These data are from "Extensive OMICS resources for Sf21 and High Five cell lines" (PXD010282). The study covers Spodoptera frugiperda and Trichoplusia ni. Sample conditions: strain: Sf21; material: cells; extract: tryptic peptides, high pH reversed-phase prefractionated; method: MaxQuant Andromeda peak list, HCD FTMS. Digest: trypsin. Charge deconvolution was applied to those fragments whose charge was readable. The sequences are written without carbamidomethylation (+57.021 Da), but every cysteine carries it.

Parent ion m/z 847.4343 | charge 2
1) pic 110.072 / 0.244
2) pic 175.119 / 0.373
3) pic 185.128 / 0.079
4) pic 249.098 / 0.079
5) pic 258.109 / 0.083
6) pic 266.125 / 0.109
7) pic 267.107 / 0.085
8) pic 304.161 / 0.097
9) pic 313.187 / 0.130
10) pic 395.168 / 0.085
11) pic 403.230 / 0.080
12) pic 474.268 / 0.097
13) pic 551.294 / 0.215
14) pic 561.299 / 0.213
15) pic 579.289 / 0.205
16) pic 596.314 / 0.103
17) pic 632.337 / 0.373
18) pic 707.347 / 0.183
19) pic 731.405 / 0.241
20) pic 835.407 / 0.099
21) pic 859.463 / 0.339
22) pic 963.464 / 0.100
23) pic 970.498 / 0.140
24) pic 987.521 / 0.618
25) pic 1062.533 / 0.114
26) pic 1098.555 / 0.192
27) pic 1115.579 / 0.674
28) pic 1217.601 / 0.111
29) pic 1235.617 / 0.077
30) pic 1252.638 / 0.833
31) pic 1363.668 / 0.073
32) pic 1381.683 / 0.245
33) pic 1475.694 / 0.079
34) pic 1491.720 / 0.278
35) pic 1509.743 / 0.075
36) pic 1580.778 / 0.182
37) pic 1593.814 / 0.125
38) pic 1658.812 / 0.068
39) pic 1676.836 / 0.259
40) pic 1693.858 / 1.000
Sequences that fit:
#1 LAQEHQQQVASAVER (confident, 99%)
Modifications: none
Monoisotopic mass: 1692.8543 Da
Precursor error: -0.2 ppm
Backbone bonds with an ion: 14 of 14
Neutral mass: 1692.854 Da
Termini: one end was not made by the enzyme
What each peak is: 110.072 imm(H), 175.119 y1, 185.128 b2, 249.098 int(EH-18), 258.109 int(QE), 266.125 int(HQ), 267.107 int(EH), 304.161 y2, 313.187 b3, 395.168 int(QEH), 403.230 y3, 474.268 y4, 551.294 a5, 561.299 y5, 579.289 b5, 632.337 y6, 707.347 b6, 731.405 y7, 835.407 b7, 859.463 y8, 963.464 b8, 970.498 y9-17, 987.521 y9, 1062.533 b9, 1098.555 y10-17, 1115.579 y10, 1235.617 y11-17, 1252.638 y11, 1363.668 y12-18, 1381.683 y12, 1491.720 y13-18, 1509.743 y13, 1580.778 y14, 1693.858 p